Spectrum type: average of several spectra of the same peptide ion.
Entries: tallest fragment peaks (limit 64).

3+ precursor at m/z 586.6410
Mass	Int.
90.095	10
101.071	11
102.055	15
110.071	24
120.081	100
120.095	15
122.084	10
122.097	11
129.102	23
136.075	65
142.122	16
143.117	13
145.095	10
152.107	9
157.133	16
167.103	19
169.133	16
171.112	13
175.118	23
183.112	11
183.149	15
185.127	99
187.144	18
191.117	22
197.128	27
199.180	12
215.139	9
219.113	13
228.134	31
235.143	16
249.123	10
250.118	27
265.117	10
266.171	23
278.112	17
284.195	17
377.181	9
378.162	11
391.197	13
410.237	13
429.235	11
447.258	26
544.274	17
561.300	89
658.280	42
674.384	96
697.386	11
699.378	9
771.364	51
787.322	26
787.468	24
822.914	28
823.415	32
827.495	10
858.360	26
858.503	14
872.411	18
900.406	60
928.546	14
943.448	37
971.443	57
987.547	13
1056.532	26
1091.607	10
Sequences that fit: {"IGGDR[Label:13C(6)15N(4)]FDEAIINYVR[Label:13C(6)15N(4)]": 0.99}
Intensity explained: 62% | Protein match: Cell shape-determining protein MreB (mreB, P0A9X4) | Protein's organism: Escherichia coli | Order not shown by the fragments: D4-D7
Annotated peaks:
m/z 185.127: y1
m/z 284.195: y2
m/z 447.258: y3
m/z 561.300: y4
m/z 674.384: y5
m/z 787.468: y6
m/z 858.503: y7
m/z 987.547: y8
m/z 822.914: y14++
m/z 171.112: b2
m/z 228.134: b3
m/z 771.364: b7
m/z 900.406: b8
m/z 971.443: b9
m/z 544.274: y4-NH3
m/z 699.378: y11-H2O++
m/z 377.181: b7-H2O++
m/z 143.117: a2
m/z 872.411: a8
m/z 943.448: a9
m/z 250.118: internal-NY-CO
m/z 278.112: internal-NY
m/z 391.197: internal-INY
m/z 102.055: imm(E)
m/z 120.081: imm(F)
m/z 136.075: imm(Y)
m/z 823.415: y14++ isotope

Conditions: Species of origin: Escherichia coli. Note that fragmentation was by HCD.